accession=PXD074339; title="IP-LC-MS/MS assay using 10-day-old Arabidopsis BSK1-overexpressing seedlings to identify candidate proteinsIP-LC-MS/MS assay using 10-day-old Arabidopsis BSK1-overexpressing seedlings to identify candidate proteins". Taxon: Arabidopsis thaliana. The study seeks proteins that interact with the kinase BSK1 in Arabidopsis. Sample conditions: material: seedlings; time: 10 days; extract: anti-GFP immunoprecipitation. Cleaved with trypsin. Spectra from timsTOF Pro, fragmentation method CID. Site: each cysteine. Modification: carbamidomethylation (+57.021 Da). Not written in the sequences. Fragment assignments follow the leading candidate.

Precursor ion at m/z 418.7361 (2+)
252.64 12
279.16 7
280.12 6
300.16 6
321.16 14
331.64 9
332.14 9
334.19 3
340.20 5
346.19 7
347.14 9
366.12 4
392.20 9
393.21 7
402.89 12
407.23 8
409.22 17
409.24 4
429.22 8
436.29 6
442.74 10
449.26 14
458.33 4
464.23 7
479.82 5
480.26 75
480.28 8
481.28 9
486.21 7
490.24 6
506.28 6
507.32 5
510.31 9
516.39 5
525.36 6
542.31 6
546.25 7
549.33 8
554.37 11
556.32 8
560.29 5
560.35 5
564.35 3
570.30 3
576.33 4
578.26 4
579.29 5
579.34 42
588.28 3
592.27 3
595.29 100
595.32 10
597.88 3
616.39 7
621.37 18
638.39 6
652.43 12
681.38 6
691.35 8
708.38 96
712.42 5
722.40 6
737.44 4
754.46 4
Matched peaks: 595.29 -> y5, 708.38 -> y6, 480.26 -> y4, 409.22 -> y3, 321.16 -> y2-17, 481.28 -> b5-18, 392.20 -> y3-17, 691.35 -> y6-17, 300.16 -> internal LDA, 578.26 -> y5-17
Match: KLDAAYR, 90%
Share of listed intensity explained: 46%
Cleavages seen: 4 of 6
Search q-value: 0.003